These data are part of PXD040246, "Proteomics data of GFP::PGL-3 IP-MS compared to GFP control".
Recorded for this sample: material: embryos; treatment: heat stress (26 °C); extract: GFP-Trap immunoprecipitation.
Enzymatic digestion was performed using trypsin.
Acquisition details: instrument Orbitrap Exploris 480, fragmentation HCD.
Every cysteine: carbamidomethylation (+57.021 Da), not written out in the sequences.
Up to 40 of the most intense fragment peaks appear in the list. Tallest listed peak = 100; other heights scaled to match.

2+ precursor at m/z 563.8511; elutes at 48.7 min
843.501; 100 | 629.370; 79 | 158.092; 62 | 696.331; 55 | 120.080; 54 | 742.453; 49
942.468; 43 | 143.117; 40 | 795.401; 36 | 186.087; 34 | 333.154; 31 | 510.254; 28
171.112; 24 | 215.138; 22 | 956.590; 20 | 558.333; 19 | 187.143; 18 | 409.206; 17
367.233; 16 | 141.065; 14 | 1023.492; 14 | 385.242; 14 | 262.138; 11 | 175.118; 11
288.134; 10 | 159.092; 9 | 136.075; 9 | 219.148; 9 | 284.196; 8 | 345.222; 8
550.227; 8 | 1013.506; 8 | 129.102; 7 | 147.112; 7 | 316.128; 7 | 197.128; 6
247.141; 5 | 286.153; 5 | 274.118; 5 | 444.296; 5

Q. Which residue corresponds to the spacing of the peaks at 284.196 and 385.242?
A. A difference of 101.046 is observed; it matches threonine (T), residue mass 101.048.

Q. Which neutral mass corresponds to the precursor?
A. 1125.688 Da, where the mass equals 2 times (m/z − 1.00728).

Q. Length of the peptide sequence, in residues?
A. Peptide length = 11 residues.

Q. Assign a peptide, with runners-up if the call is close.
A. {"GIITLANVGIR": "99%"}

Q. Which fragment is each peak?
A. y8 843.501, y6 629.370, y1-NH3 158.092, y7 742.453, a2 143.117, int AN 186.087, b2 171.112, int IT 215.138, y9 956.590, y5 558.333, int IT-CO 187.143, b4-H2O 367.233, b4 385.242, y1 175.118, b3 284.196, y3 345.222, int IT-H2O 197.128, y4 444.296

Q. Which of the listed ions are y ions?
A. y1, y3, y4, y5, y6, y7, y8 and y9.

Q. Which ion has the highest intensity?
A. Peak m/z 843.501 -> y8: the last 8 residues (TLANVGIR), charge 1+.

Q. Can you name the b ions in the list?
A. b2, b3 and b4.

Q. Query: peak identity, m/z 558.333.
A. m/z 558.333 = y5; the last 5 residues (NVGIR), charge 1+.